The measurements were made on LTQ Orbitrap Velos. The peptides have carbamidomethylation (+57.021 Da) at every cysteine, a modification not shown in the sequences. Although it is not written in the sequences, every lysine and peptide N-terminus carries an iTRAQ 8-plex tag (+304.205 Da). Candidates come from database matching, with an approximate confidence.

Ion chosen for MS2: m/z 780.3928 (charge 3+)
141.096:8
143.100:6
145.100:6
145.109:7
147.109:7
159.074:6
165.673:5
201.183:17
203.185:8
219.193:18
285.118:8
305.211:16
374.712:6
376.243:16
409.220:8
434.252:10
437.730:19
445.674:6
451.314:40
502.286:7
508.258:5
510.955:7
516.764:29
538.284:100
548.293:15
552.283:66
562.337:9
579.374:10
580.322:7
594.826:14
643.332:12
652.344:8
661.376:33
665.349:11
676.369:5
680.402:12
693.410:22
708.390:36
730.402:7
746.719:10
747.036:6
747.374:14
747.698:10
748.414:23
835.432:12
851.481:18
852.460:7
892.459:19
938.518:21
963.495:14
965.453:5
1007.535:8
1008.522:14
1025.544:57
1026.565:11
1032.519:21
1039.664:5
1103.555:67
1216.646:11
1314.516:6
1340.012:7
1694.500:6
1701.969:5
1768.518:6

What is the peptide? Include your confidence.
ENISSGAS(ph)AISSASNQK
Chance of being right: 0.98

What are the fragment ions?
{"internal SA": 159.074, "tag ion": 305.211, "b1": 434.252, "y1": 451.314, "b2": 548.293, "y2": 579.374, "b3": 661.376, "y3": 693.410, "b4-H2O": 730.402, "b4": 748.414, "b5": 835.432, "y5": 851.481, "b6": 892.459, "y6": 938.518, "b7": 963.495, "y7-H2O": 1007.535, "y7-NH3": 1008.522, "y7": 1025.544, "b8-H3PO4": 1032.519, "b9-H3PO4": 1103.555, "b10-H3PO4": 1216.646}

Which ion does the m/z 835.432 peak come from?
The peak at m/z 835.432 comes from b5, that is, the first 5 residues (ENISS), charge 1+.

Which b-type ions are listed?
b1, b2, b3, b4, b5, b6 and b7.

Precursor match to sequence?
Compared with the calculated m/z (780.3948), the error amounts to -2.6 ppm.

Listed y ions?
y1, y2, y3, y5, y6 and y7.